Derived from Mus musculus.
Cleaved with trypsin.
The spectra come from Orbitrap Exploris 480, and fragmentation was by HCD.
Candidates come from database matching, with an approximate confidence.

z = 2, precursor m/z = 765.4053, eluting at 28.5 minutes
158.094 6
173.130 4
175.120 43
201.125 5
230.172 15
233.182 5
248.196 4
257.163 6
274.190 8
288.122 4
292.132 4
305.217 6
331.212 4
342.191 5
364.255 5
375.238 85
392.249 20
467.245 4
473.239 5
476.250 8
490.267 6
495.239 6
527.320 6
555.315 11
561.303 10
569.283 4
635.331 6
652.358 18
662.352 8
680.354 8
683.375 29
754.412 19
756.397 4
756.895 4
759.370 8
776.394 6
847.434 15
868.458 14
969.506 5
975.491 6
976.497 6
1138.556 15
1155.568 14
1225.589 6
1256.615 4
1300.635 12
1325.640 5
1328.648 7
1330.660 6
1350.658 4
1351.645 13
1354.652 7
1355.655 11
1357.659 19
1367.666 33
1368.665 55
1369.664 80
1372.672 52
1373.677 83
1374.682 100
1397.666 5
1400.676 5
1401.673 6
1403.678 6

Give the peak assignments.
y_1 +R (175.120), y_2 +V (274.190), y_3 +T (375.238), y_4 +D (490.267), y_5 +A (561.303), y_6 +T (662.352), y_7 +N (776.394), y_8 +A (847.434), y_9 +Q (975.491), y_10 +Y (1138.556), b_1 +[+304.2071]-S (392.249), b_2 +Y (555.315), b_3 +Q (683.375), b_4 +A (754.412), b_5 +N (868.458), b_6 +T (969.506), b_8 +AD (1155.568), b_9 +T (1256.615), y_1-NH3 (158.094), y_2-NH3 (257.163), y_4-NH3 (473.239), y_7-NH3 (759.370), a_1 (364.255), a_2 (527.320), parent-H2O++ (756.397), parent-NH3++ (756.895), internal TAD (288.122), tag ion (305.217), y_9 isotope (976.497)

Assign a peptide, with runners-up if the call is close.
[+304.2071]-SYQANTADTVR, 0.99

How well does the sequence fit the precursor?
The error is +10.1 ppm, given a calculated m/z of 765.3976.

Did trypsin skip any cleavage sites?
None were missed.